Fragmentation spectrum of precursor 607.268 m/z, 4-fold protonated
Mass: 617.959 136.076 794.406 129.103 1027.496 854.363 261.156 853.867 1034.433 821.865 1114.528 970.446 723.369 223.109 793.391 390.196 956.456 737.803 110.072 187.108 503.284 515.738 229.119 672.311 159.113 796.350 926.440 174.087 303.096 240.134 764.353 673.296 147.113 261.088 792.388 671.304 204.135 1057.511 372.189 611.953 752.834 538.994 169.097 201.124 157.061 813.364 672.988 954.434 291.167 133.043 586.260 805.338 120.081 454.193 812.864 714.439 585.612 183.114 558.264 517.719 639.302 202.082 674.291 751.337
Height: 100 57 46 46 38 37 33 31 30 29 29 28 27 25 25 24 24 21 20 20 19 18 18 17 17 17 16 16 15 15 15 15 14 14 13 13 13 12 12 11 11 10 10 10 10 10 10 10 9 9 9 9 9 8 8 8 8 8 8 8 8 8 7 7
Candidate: NNSYPGMITDTMFC(cam)AGYLEGGK
Assignment confidence: strong, 90%
Theoretical neutral mass: 2425.0389 Da
Cleavages seen: 8 of 21
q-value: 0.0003
Source protein: trypsin (prss59.1, F1R894)
Residues: 168-189
Protein's organism: Danio rerio
Measured neutral mass: 2425.043 Da
Termini: one end was not made by the enzyme
Order taken from the database: N1-F13, G16-Y17
Fragment assignments: 120.081 [immonium F], 129.103 [y1-H2O], 133.043 [immonium C(cam)], 136.076 [immonium Y], 147.113 [y1], 187.108 [y2-NH3], 204.135 [y2], 261.156 [y3], 372.189 [y4-H2O], 390.196 [y4], 503.284 [y5], 723.369 [y7], 794.406 [y8], 954.434 [y9]

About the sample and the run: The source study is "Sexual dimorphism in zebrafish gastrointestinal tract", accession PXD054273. Sampled organism(s): Danio rerio. Conditions of this sample: material: gastrointestinal tract. The peptides come from proteins digested with trypsin. The spectra come from Q Exactive HF, and fragmentation was by HCD.